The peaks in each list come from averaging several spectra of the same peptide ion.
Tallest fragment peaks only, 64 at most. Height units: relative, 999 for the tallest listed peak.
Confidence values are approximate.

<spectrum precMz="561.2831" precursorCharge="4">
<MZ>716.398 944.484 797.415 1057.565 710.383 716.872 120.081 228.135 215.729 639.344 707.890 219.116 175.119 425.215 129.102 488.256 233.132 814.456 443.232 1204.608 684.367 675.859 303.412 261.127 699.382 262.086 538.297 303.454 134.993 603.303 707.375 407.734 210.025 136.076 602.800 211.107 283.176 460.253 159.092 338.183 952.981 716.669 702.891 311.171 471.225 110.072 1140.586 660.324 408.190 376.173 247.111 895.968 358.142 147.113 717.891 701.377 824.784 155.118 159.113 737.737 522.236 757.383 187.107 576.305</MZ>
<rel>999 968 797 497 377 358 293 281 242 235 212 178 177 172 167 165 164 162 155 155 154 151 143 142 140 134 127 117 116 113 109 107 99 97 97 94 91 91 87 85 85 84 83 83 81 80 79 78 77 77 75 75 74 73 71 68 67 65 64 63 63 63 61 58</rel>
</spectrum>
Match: M(ox)PPANQRLNM(ox)LFSATLSYR
How sure: 98%
Other contenders: none
Mods: oxidation on M1 and oxidation on M10; Chemical formula: C97H156N28O29S2; Explained intensity: 51%; Bonds covered: 10 of 18
Peak assignments:
120.081: imm(F)
136.076: imm(Y)
175.119: y1
228.135: internal LN
233.132: internal M(ox)L-CO
261.127: internal M(ox)L
262.086: internal NM(ox)
311.171: y5-H2O²⁺
338.183: y2
408.190: y3-NH3
425.215: y3
488.256: internal LNM(ox)L
522.236: internal NM(ox)LF
538.297: y4
602.800: y10²⁺
603.303: y10²⁺ isotope
639.344: y5
707.375: y12-H2O²⁺
710.383: y6
797.415: y7
944.484: y8
952.981: b17²⁺
1057.565: y9
1204.608: y10

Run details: The sample is from Escherichia coli. Fragmentation technique: HCD.